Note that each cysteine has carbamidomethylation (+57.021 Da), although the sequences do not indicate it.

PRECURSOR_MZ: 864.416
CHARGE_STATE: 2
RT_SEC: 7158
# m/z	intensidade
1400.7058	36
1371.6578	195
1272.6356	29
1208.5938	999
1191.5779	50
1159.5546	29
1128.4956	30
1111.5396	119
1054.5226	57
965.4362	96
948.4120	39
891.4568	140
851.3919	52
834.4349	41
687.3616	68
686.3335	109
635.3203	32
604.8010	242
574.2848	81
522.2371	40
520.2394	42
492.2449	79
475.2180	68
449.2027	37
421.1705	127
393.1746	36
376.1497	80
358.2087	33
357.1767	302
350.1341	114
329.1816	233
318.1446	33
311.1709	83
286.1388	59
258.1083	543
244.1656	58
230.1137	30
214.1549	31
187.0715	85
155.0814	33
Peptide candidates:
1. ADAVYPGYGFLSENPK	confident
Molecular formula: C80H114N18O25; Calculated mass: 1726.8203 Da; Cleavages seen: 12 of 15; Taxon: Aquifex aeolicus; Neutral mass: 1726.817 Da; Order taken from the database: A1-D2, S12-E13, P15-K16
Assignments:
244.1656: y2
358.2087: y3
574.2848: y5
687.3616: y6
834.4349: y7
891.4568: y8
1054.5226: y9
1111.5396: y10
1208.5938: y11
604.8010: y11^2
1371.6578: y12
686.3335: y12^2
187.0715: b2
258.1083: b3
357.1767: b4
520.2394: b5
1191.5779: y11-NH3
230.1137: a3
329.1816: a4
492.2449: a5
155.0814: int(PG)
286.1388: int(DAV)
318.1446: int(YPG)
449.2027: int(DAVY)
522.2371: int(PGYGF)
635.3203: int(PGYGFL)

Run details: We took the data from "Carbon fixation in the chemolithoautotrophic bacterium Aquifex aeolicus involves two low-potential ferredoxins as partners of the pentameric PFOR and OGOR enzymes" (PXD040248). Organism(s): Aquifex aeolicus. Sample details: strain: VF5; material: cells; medium: SME mineral medium with thiosulfate under H2/CO2; time: late exponential phase; extract: total protein extract (5% SDS), S-Trap digestion. The proteins had been digested by trypsin. Fragmentation by HCD; spectra measured on Q Exactive.